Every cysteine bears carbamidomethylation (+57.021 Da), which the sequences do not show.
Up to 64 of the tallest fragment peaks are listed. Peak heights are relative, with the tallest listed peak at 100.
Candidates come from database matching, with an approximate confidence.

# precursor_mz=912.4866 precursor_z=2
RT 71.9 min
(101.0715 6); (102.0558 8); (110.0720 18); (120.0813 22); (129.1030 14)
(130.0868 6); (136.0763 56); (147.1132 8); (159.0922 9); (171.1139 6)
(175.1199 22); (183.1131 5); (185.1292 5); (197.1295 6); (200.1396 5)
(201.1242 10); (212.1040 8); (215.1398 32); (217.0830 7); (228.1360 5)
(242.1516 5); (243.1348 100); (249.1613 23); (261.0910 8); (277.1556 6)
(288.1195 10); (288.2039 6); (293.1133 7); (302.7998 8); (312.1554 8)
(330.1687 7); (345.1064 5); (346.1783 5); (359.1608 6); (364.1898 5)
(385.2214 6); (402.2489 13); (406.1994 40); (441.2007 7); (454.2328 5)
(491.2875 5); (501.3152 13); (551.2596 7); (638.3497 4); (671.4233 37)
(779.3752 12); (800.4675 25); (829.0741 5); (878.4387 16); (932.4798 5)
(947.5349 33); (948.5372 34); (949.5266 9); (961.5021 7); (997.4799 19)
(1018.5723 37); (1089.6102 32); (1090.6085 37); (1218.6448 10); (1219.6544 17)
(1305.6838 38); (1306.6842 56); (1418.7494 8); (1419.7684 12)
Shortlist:
#1 LEYISEAAFEGLVNLR (almost certain, 99%)
Modified residues: none | Elemental formula: C83H130N20O26 | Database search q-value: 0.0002 | Measured neutral mass: 1822.959 Da | Order taken from the database: L1-E2, G11-L12
Fragment assignments:
  243.13 b2
  1306.68 y12 isotope
  136.08 immonium Y
  406.20 b3
  1305.68 y12
  1018.57 y9
  671.42 y6
  1090.61 y10 isotope
  948.54 y8 isotope
  947.53 y8
  1089.61 y10
  215.14 a2
  800.47 y7
  249.16 int YI-CO
  175.12 y1
  120.08 immonium F
  402.25 y3
  501.32 y4
  288.12 int SEA
  201.12 int IS
  1218.64 y11
  312.16 int ISE-H2O
  102.06 immonium E
  293.11 int EY
  330.17 int ISE
  217.08 int SE
  288.20 y2
  171.11 int GL
  277.16 int YI
  385.22 y3-NH3
  200.14 int NL-CO
  183.11 int IS-H2O
  228.14 int NL
  346.18 int YIS-H2O
  364.19 int YIS

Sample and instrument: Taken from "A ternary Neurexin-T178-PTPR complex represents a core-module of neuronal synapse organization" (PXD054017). Species in the dataset: Mus musculus and Rattus norvegicus. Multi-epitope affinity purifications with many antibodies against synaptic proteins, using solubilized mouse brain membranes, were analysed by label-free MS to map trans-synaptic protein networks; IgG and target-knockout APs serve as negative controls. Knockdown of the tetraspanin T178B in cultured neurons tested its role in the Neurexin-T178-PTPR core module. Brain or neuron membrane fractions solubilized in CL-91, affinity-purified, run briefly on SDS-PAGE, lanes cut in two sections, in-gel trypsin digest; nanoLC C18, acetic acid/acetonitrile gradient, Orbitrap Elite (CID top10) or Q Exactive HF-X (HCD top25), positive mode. Proteins were proteolysed with trypsin. Fragmented by HCD.